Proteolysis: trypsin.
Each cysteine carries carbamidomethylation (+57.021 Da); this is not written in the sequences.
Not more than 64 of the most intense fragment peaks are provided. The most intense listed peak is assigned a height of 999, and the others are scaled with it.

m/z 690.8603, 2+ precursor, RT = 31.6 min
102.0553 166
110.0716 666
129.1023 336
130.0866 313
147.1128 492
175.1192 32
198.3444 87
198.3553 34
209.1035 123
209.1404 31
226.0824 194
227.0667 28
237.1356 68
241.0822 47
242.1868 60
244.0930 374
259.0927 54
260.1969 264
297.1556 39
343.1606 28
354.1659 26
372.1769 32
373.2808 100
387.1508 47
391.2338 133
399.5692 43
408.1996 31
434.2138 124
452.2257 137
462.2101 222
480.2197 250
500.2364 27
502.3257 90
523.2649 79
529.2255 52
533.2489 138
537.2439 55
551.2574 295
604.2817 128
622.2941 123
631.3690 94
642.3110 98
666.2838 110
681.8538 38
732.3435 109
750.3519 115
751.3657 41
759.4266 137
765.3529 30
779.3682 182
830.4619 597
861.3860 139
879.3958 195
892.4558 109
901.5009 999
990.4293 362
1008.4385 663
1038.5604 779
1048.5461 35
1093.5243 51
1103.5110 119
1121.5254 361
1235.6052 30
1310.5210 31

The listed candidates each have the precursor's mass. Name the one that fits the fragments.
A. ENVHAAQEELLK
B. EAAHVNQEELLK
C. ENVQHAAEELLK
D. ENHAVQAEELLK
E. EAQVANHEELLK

Answer: A, ENVHAAQEELLK. Matched b and y ions by option: 18 for A, 11 for B, 12 for C, 12 for D and 9 for E.

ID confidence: secure, 99%
Explained peaks: 102.0553 (a1) | 110.0716 (immonium H) | 129.1023 (y1-H2O) | 130.0866 (y1-NH3) | 147.1128 (y1) | 209.1035 (int. HA) | 209.1404 (int. VH-CO) | 226.0824 (b2-H2O) | 227.0667 (b2-NH3) | 237.1356 (int. VH) | 241.0822 (int. EE-H2O) | 242.1868 (y2-H2O) | 244.0930 (b2) | 259.0927 (int. EE) | 260.1969 (y2) | 343.1606 (b3) | 354.1659 (int. EEL-H2O) | 372.1769 (int. EEL) | 373.2808 (y3) | 387.1508 (int. QEE) | 408.1996 (int. HAAQ) | 452.2257 (a4) | 462.2101 (b4-H2O) | 480.2197 (b4) | 500.2364 (int. QEEL) | 502.3257 (y4) | 523.2649 (a5) | 533.2489 (b5-H2O) | 551.2574 (b5) | 604.2817 (b6-H2O) | 622.2941 (b6) | 631.3690 (y5) | 681.8538 (prec-H2O++) | 732.3435 (b7-H2O) | 750.3519 (b7) | 759.4266 (y6) | 830.4619 (y7) | 861.3860 (b8-H2O) | 879.3958 (b8) | 901.5009 (y8) | 990.4293 (b9-H2O) | 1008.4385 (b9) | 1038.5604 (y9) | 1093.5243 (a10) | 1103.5110 (b10-H2O) | 1121.5254 (b10)